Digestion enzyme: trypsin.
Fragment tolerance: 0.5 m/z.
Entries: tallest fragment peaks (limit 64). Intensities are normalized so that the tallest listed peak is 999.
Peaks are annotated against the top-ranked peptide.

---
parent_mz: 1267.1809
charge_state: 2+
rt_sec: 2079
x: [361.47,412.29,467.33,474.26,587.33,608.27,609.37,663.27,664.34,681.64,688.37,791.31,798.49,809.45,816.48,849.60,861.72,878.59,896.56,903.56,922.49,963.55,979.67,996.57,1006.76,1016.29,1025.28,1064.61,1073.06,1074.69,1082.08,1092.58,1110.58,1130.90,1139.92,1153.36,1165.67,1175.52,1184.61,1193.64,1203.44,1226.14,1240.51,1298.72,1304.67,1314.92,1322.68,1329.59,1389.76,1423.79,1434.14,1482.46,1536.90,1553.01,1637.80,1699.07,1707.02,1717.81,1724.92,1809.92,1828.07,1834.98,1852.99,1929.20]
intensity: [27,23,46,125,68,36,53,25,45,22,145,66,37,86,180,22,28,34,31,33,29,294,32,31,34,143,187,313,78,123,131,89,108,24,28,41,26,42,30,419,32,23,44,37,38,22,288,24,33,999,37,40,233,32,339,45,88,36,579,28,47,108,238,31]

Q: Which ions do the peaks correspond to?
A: 474.26 y4, 587.33 y5, 688.37 y6, 816.48 y7, 963.55 y8, 1064.61 y9, 1193.64 y10, 1322.68 y11, 1423.79 y12, 1536.90 y13, 1637.80 y14, 1724.92 y15, 1852.99 y16, 1025.28 y18(2+), 809.45 b8, 896.56 b9, 1110.58 b11, 1717.81 b16, 798.49 y7-H2O, 1304.67 y11-H2O, 1707.02 y15-H2O, 1834.98 y16-H2O, 1016.29 y18-H2O(2+), 467.33 b5-H2O, 663.27 b7-H2O, 664.34 b7-NH3, 791.31 b8-H2O, 878.59 b9-H2O, 1092.58 b11-H2O

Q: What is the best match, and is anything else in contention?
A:
1. GVTVQPVQSTITEETFQTLLVSR | near certain